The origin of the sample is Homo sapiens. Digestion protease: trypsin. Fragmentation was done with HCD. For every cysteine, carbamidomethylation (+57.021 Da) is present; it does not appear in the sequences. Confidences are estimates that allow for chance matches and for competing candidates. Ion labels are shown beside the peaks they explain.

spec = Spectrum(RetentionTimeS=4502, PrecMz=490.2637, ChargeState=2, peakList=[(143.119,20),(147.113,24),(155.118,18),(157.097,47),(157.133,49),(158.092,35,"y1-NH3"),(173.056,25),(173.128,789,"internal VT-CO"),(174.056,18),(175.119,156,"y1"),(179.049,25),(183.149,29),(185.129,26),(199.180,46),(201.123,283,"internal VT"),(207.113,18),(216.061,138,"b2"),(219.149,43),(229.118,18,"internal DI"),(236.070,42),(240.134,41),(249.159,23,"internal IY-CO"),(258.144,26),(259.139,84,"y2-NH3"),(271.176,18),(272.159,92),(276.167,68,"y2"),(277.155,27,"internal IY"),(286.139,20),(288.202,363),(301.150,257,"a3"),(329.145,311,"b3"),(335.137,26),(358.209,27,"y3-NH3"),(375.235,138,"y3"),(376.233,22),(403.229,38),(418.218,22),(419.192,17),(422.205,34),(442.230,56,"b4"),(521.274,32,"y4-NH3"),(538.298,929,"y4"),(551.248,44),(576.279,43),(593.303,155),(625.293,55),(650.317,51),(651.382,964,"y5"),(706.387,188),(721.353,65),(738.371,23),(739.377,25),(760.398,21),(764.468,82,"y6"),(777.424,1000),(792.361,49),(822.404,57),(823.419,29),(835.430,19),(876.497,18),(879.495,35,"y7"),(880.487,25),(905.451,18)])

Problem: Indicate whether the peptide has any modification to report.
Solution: The answer is yes: carbamylation on the N-terminus.

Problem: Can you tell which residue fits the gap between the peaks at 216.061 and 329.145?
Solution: The two peaks differ by 113.084; this matches leucine or isoleucine (L/I), residue mass 113.084.

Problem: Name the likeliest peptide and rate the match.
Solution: [Carbamyl]-GDIIYVTR (confidence 0.99)

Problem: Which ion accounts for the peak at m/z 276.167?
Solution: m/z 276.167 is identified as y2, representing the last 2 residues (TR), charge 1+.

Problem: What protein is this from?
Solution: Rho guanine nucleotide exchange factor 6 (ARHGEF6, Q15052), residues 184 to 191.

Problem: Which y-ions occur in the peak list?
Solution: y1, y2, y3, y4, y5, y6 and y7.

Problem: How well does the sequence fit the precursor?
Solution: A theoretical m/z of 490.2640 puts the error at -0.6 ppm.